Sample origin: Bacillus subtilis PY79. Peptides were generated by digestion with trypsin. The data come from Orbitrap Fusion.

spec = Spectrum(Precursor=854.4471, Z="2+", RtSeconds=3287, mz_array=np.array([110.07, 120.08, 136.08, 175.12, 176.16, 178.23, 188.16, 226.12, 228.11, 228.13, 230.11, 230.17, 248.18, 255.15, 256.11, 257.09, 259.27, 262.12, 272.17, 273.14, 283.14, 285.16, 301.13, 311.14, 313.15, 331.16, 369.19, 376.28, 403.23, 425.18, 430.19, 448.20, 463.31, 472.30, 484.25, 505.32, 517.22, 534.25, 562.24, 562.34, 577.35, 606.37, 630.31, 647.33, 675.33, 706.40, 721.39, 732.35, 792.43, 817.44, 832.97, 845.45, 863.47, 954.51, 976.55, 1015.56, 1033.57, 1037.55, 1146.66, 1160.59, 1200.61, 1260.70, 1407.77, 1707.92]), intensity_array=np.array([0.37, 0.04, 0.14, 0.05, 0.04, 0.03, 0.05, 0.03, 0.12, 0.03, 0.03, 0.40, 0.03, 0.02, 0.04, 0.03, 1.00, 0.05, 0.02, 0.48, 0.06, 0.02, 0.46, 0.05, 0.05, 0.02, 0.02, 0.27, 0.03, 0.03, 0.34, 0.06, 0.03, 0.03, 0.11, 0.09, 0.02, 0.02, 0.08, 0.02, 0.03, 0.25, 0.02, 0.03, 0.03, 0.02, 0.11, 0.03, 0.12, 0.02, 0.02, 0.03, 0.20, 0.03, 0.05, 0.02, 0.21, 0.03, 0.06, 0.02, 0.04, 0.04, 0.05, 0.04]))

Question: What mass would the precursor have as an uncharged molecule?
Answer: The value is 1706.880 Da, the product of (m/z − 1.00728) and 2.

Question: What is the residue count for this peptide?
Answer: The peptide is 13 residues long.

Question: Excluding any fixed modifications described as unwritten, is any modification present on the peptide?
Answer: Yes, it is modified: a TMT 6/10/11-plex tag on K13.

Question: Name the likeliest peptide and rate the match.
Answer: HYFNIGIAADTEK[TMT6plex] (firm)

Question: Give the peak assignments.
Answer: 273.14: a2, 301.13: b2, 230.17: intact tag, 110.07: imm H, 430.19: b3-H2O, 376.28: y1, 606.37: y3, 1033.57: y8, 863.47: y6, 136.08: imm Y, 792.43: y5, 721.39: y4, 505.32: y2, 562.24: b4, 448.20: b3, 1146.66: y9, 283.14: int(YF-CO), 262.12: int(FN), 976.55: y7, 1407.77: y11, 311.14: int(YF), 120.08: imm F, 1260.70: y10, 647.33: a5, 845.45: precursor-H2O++, 425.18: int(YFN), 675.33: b5, 732.35: b6, 228.13: int(NI), 534.25: a4, 1015.56: y8-H2O, 285.16: int(NIG)

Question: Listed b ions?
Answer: b2, b3, b4, b5 and b6.

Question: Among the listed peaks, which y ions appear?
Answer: y1, y2, y3, y4, y5, y6, y7, y8, y9, y10 and y11.

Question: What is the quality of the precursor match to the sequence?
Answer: Error -2.0 ppm vs. calculated m/z 854.4488.